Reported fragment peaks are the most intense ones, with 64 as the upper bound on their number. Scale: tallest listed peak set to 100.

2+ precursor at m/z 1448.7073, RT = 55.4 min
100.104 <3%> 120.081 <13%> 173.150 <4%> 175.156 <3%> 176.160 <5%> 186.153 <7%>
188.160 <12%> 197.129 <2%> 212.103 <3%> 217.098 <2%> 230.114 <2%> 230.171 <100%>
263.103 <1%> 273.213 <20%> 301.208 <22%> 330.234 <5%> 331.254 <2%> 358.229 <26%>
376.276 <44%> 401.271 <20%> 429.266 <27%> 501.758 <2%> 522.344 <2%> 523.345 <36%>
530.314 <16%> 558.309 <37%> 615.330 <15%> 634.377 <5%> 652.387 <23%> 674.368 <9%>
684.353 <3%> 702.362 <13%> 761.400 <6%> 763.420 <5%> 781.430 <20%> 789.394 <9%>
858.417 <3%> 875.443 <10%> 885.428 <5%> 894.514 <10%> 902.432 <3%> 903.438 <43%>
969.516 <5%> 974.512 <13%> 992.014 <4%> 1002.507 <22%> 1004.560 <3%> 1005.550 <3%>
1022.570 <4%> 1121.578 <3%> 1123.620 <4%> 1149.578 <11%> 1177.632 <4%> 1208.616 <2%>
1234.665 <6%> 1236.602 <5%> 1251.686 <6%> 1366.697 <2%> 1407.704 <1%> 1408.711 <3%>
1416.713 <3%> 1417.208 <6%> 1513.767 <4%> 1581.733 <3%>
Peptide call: [TMT6plex]-AGAEGSSNVFSM[Oxidation]FDQTQIQ[Deamidated]EFK[TMT6plex]
Match probability: 0.99
Runners-up: n/a
Error: -0.1 ppm
Explained intensity: 90%
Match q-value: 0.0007
From protein: Myosin regulatory light chain 11 (Myl11, P97457)
Position in protein: 10-31
Neutral mass: 2895.400 Da
Peaks accounted for:
100.104 <3%> [n/a] 120.081 <13%> [F immonium] 173.150 <4%> [n/a] 175.156 <3%> [n/a] 176.160 <5%> [n/a] 186.153 <7%> [n/a]
188.160 <12%> [n/a] 197.129 <2%> [n/a] 212.103 <3%> [internal-QT-H2O] 217.098 <2%> [n/a] 230.114 <2%> [internal-QT] 230.171 <100%> [intact tag]
263.103 <1%> [internal-FD] 273.213 <20%> [a1] 301.208 <22%> [b1] 330.234 <5%> [a2] 331.254 <2%> [n/a] 358.229 <26%> [b2]
376.276 <44%> [y1] 401.271 <20%> [a3] 429.266 <27%> [b3] 501.758 <2%> [n/a] 522.344 <2%> [n/a] 523.345 <36%> [y2]
530.314 <16%> [a4] 558.309 <37%> [b4] 615.330 <15%> [b5] 634.377 <5%> [y3-H2O] 652.387 <23%> [y3] 674.368 <9%> [a6]
684.353 <3%> [b6-H2O] 702.362 <13%> [b6] 761.400 <6%> [a7] 763.420 <5%> [y4-H2O] 781.430 <20%> [y4] 789.394 <9%> [b7]
858.417 <3%> [n/a] 875.443 <10%> [a8] 885.428 <5%> [b8-H2O] 894.514 <10%> [y5] 902.432 <3%> [n/a] 903.438 <43%> [b8]
969.516 <5%> [n/a] 974.512 <13%> [a9] 992.014 <4%> [n/a] 1002.507 <22%> [b9] 1004.560 <3%> [y6-H2O] 1005.550 <3%> [y6-NH3]
1022.570 <4%> [y6] 1121.578 <3%> [a10] 1123.620 <4%> [y7] 1149.578 <11%> [b10] 1177.632 <4%> [n/a] 1208.616 <2%> [a11]
1234.665 <6%> [n/a] 1236.602 <5%> [b11] 1251.686 <6%> [y8] 1366.697 <2%> [y9] 1407.704 <1%> [n/a] 1408.711 <3%> [n/a]
1416.713 <3%> [prec-CH4SO²⁺] 1417.208 <6%> [prec-CH4SO²⁺ isotope] 1513.767 <4%> [y10] 1581.733 <3%> [b14-CH4SO]

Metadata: Taxon: Mus musculus. The sample: strain: C57BL/6 background; material: tibialis anterior muscle; health: mixed: healthy and Duchenne muscular dystrophy models; multiplexed genotypes: wild type, mdx, mdx52 (3 mice each); fraction: IEF fraction 18. The digest was prepared with trypsin. For these measurements the instrument was Q Exactive and fragmentation was done by HCD.